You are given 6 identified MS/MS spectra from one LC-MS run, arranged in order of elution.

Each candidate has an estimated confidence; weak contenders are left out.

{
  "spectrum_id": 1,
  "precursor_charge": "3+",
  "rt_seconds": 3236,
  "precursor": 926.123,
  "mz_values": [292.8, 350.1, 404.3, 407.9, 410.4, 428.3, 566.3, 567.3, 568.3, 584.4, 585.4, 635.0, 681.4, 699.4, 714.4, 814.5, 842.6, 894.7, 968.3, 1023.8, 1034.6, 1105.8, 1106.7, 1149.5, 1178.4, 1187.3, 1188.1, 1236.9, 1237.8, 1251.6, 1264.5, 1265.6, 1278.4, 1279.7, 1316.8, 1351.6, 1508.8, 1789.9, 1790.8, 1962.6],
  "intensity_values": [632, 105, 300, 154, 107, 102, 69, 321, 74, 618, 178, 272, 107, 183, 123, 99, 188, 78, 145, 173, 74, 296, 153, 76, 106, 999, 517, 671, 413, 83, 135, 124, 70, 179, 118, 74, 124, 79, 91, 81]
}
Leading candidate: [iTRAQ8plex]-VYFQSPPGAAGEGPGGADDDGPVRR, probability 0.90
PTMs: an iTRAQ 8-plex tag on the N-terminus
Monoisotopic mass: 2775.3519 Da
Matched intensity: 58%
Backbone bonds with an ion: 8 of 24
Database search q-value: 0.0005
Ion assignments:
| m/z | ion |
|---|---|
| 292.8 | y5++ |
| 350.1 | y6++ |
| 404.3 | b1+ |
| 407.9 | y7++ |
| 566.3 | y5-H2O+ |
| 567.3 | b2+ |
| 568.3 | b2+ iso1 |
| 584.4 | y5+ |
| 585.4 | y5+ iso1 |
| 635.0 | y13++ |
| 699.4 | y6+ |
| 714.4 | b3+ |
| 814.5 | y7+ or a4+ |
| 842.6 | b4+ |
| 968.3 | y21++ |
| 1105.8 | y23++ |
| 1187.3 | y24++ |
| 1251.6 | b9+ or y13-NH3+ |
| 1508.8 | b12+ |

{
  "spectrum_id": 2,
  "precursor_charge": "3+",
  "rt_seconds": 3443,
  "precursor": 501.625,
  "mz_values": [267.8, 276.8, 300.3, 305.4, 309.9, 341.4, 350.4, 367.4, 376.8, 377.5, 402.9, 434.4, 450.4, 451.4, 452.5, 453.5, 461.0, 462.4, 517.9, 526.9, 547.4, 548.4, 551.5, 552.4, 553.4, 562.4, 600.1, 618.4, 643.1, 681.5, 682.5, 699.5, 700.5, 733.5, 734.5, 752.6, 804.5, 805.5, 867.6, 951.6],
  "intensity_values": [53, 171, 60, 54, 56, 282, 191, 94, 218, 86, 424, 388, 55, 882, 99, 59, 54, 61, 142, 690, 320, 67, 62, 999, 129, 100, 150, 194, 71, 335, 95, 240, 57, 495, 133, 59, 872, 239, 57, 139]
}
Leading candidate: [iTRAQ8plex]-EIADAFTK[iTRAQ8plex], probability 0.99
PTMs: an iTRAQ 8-plex tag on the N-terminus and an iTRAQ 8-plex tag on K8
Monoisotopic mass: 1501.8602 Da
Matched intensity: 82%
Backbone bonds with an ion: 6 of 7
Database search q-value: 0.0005
Ion assignments:
| m/z | ion |
|---|---|
| 276.8 | y2++ |
| 309.9 | b3++ |
| 350.4 | y3++ |
| 367.4 | b4++ |
| 376.8 | y4-H2O++ |
| 402.9 | b5++ |
| 451.4 | y1+ |
| 452.5 | y1+ iso1 |
| 517.9 | b7-H2O++ |
| 526.9 | b7++ |
| 547.4 | b2+ |
| 548.4 | b2+ iso1 |
| 552.4 | y2+ |
| 553.4 | y2+ iso1 |
| 618.4 | b3+ |
| 681.5 | y3-H2O+ |
| 699.5 | y3+ |
| 700.5 | y3+ iso1 |
| 733.5 | b4+ |
| 734.5 | b4+ iso1 |
| 752.6 | y4-H2O+ |
| 804.5 | b5+ |
| 805.5 | b5+ iso1 |
| 867.6 | y5-H2O+ |
| 951.6 | b6+ |

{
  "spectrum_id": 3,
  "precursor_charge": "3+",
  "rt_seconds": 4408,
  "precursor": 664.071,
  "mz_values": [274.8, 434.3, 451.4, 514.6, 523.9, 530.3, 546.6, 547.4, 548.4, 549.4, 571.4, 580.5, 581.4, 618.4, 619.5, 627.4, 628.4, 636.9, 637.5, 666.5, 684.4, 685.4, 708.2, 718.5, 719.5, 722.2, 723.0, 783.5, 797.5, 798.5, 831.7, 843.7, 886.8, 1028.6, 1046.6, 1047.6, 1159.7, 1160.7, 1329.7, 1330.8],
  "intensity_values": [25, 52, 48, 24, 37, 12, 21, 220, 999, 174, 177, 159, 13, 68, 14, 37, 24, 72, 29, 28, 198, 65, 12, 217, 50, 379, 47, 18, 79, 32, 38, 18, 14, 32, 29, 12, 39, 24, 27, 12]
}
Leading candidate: [iTRAQ8plex]-ELVPSDTLLGLPK[iTRAQ8plex], probability 0.99
PTMs: an iTRAQ 8-plex tag on the N-terminus and an iTRAQ 8-plex tag on K13
Monoisotopic mass: 1989.1972 Da
Matched intensity: 79%
Backbone bonds with an ion: 8 of 12
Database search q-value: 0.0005
Ion assignments:
| m/z | ion |
|---|---|
| 274.8 | y2++ |
| 434.3 | b1+ |
| 451.4 | y1+ |
| 547.4 | b2+ |
| 548.4 | y2+ |
| 549.4 | y2+ iso1 |
| 571.4 | b8-H2O++ |
| 580.5 | b8++ |
| 618.4 | a3+ |
| 636.9 | b9++ |
| 718.5 | y4+ |
| 719.5 | y4+ iso1 |
| 722.2 | b11++ |
| 831.7 | y5+ |
| 1028.6 | b7-H2O+ |
| 1046.6 | b7+ |
| 1047.6 | b7+ iso1 |
| 1159.7 | b8+ |
| 1329.7 | b10+ |
| 1330.8 | b10+ iso1 |

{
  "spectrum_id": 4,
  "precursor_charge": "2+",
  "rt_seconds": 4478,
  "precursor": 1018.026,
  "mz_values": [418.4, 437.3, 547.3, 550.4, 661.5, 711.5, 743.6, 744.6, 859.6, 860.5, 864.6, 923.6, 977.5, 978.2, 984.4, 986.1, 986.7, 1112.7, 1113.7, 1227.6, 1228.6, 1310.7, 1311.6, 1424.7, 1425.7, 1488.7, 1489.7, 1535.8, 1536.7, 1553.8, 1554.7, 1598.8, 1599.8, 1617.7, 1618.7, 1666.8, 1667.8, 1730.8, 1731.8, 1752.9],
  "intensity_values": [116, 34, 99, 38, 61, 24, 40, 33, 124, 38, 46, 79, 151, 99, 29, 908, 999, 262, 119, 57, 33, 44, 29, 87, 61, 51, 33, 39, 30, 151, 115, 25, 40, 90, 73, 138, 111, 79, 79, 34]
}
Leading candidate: [iTRAQ8plex]-IENM[Oxidation]DTFSNLLYVR, probability 0.99
PTMs: an iTRAQ 8-plex tag on the N-terminus and oxidation on M4
Monoisotopic mass: 2034.0399 Da
Matched intensity: 27%
Backbone bonds with an ion: 8 of 13
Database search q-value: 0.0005
Ion assignments:
| m/z | ion |
|---|---|
| 418.4 | b1+ |
| 437.3 | y3+ |
| 547.3 | b2+ |
| 550.4 | y4+ |
| 661.5 | b3+ |
| 864.6 | y7+ |
| 923.6 | b5+ |
| 1112.7 | y9+ |
| 1113.7 | y9+ iso1 |
| 1227.6 | y10+ |
| 1228.6 | y10+ iso1 |
| 1488.7 | y12+ |
| 1489.7 | y12+ iso1 |
| 1598.8 | b11+ |
| 1599.8 | y13-H2O+ |
| 1617.7 | y13+ |
| 1618.7 | y13+ iso1 |

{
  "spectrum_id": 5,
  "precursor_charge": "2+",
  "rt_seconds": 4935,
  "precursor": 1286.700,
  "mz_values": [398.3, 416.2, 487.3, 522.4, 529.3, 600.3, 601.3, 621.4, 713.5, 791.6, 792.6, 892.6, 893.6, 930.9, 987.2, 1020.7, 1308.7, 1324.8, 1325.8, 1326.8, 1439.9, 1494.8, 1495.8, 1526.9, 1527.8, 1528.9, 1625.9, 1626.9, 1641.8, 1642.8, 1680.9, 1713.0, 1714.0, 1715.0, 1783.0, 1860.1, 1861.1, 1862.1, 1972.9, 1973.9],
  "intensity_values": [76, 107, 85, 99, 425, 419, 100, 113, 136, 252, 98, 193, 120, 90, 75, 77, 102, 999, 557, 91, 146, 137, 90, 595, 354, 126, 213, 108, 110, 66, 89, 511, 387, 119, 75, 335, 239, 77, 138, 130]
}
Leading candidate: [Acetyl]-ASSQLALFSVSDK[iTRAQ8plex]TGLVEFAR, probability 0.99
PTMs: acetylation on the N-terminus and an iTRAQ 8-plex tag on K13
Monoisotopic mass: 2571.3851 Da
Matched intensity: 83%
Backbone bonds with an ion: 13 of 20
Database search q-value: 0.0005
Ion assignments:
| m/z | ion |
|---|---|
| 398.3 | b4-H2O+ |
| 416.2 | b4+ |
| 522.4 | y4+ |
| 529.3 | b5+ |
| 600.3 | b6+ |
| 601.3 | b6+ iso1 |
| 621.4 | y5+ |
| 713.5 | b7+ |
| 791.6 | y7+ |
| 792.6 | y7+ iso1 |
| 892.6 | y8+ |
| 893.6 | y8+ iso1 |
| 930.9 | y14++ |
| 987.2 | y15++ |
| 1324.8 | y9+ |
| 1325.8 | y9+ iso1 |
| 1439.9 | y10+ |
| 1526.9 | y11+ |
| 1527.8 | y11+ iso1 |
| 1625.9 | y12+ |
| 1626.9 | y12+ iso1 |
| 1680.9 | b13+ |
| 1713.0 | y13+ |
| 1714.0 | y13+ iso1 |
| 1860.1 | y14+ |
| 1861.1 | y14+ iso1 |

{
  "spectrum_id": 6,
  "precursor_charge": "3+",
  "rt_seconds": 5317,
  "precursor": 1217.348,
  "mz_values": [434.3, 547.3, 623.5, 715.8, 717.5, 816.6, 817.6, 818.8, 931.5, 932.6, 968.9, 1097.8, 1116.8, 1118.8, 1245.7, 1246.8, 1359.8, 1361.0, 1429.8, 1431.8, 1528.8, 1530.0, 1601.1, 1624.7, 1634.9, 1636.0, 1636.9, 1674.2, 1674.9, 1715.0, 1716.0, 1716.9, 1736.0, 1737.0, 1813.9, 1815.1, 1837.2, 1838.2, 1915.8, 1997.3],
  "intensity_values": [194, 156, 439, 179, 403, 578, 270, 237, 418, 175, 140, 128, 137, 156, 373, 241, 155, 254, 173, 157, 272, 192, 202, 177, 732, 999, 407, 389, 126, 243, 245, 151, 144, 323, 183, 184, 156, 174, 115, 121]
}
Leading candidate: [iTRAQ8plex]-ELGLVDGQELAVADVTTPQTVLFK[iTRAQ8plex]LHFT, probability 0.90
PTMs: an iTRAQ 8-plex tag on the N-terminus and an iTRAQ 8-plex tag on K24
Monoisotopic mass: 3649.0228 Da
Matched intensity: 56%
Backbone bonds with an ion: 13 of 27
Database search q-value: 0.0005
Ion assignments:
| m/z | ion |
|---|---|
| 434.3 | b1+ |
| 547.3 | b2+ |
| 623.5 | b9++ |
| 717.5 | b4+ |
| 816.6 | b5+ |
| 817.6 | b5+ iso1 |
| 931.5 | b6+ |
| 968.9 | y14++ |
| 1116.8 | b8+ |
| 1245.7 | b9+ |
| 1246.8 | b9+ iso1 |
| 1429.8 | b11+ |
| 1528.8 | b12+ |
| 1530.0 | b12+ iso1 |
| 1634.9 | y11+ |
| 1715.0 | b14+ |
| 1716.0 | b14+ iso1 |
| 1736.0 | y12+ |
| 1813.9 | b15+ |
| 1837.2 | y13+ |
| 1838.2 | y13+ iso1 |

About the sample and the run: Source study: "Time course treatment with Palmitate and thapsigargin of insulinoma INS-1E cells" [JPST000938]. The sample is from Rattus rattus. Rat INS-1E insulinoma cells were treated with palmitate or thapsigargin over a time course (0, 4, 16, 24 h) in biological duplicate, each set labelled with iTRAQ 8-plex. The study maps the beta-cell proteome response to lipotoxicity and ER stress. Experimental condition: material: INS-1E insulinoma cells; strain: INS-1E. enzyme=trypsin. Acquired on LTQ Orbitrap Velos with CID. The fragment scans are low resolution (about ±0.5 m/z).